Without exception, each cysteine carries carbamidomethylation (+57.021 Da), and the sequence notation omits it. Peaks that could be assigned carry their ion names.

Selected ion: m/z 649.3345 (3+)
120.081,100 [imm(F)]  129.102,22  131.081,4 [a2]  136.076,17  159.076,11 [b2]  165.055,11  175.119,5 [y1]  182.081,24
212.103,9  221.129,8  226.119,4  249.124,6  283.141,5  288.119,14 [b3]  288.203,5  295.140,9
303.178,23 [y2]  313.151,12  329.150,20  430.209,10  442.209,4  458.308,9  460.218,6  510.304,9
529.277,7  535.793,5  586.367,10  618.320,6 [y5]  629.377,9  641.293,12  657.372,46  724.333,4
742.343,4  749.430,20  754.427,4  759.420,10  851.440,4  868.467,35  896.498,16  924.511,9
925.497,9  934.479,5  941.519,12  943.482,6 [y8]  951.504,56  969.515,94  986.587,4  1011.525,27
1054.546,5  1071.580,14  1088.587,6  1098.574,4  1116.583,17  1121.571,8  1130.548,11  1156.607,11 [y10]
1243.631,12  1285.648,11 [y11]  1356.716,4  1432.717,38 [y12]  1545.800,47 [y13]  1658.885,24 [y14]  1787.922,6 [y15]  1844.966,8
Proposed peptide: TGEILFEGRPLDSIDQR
Assignment confidence: 99%
Mods: none
Bond coverage: 10 of 16
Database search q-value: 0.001
Precursor neutral mass: 1944.982 Da
Further peaks fit a co-eluting peptide: TGQDFYQGLLR [z=2] - 288.203 y2, 458.308 y4, 586.367 y5, 749.430 y6, 896.498 y7, 1011.525 y8

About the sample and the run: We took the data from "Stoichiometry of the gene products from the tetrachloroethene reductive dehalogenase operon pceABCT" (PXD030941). The enzyme used for digestion was trypsin. Source instrument: Orbitrap Exploris 480.